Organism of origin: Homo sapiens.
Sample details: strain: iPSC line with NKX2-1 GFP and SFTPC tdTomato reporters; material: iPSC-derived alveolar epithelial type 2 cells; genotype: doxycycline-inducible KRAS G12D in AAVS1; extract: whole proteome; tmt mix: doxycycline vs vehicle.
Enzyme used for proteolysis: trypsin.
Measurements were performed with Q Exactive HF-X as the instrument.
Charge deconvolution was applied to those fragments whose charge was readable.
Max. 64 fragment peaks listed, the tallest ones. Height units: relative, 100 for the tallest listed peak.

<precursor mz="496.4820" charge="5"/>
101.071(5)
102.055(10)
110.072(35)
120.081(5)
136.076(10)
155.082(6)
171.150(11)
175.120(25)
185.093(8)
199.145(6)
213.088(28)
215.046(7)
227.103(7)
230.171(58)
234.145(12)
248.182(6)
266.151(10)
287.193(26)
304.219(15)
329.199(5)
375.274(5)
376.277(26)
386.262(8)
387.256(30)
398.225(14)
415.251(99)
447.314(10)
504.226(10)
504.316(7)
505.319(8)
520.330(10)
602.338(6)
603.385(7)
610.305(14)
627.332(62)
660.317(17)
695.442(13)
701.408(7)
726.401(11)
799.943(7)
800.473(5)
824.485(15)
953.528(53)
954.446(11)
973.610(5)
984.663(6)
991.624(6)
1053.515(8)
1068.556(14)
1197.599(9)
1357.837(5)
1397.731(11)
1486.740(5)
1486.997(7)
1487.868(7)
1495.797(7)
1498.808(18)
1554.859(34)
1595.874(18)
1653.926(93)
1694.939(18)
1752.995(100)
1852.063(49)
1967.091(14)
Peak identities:
1752.995,y10
415.251,b2
1653.926,y9
627.332,b4
230.171,whole tag
953.528,y5
1852.063,y11
1554.859,y8
387.256,a2
213.088,int. PD
287.193,b1
175.120,y1
824.485,y4
1967.091,y12
398.225,b2-NH3
1068.556,y6
610.305,b4-NH3
695.442,y3
171.150,int. VV-CO
726.401,b5
136.076,immonium Y
102.055,immonium E
1197.599,y7
185.093,int. PD-CO
701.408,int. VK[TMT6plex]ED
199.145,int. VV
602.338,int. K[TMT6plex]ED
101.071,immonium Q
Peptide candidates:
#1 [TMT6plex]-GQPDVVVK[TMT6plex]EDEEYK[TMT6plex]R [99%]
Formula: C101[13C]12H183N24[15N]3O34
Precursor error: +0.1 ppm
Explained intensity: 69%
Cleavages seen: 13 of 14
Stretches of unproven order: Y13-K14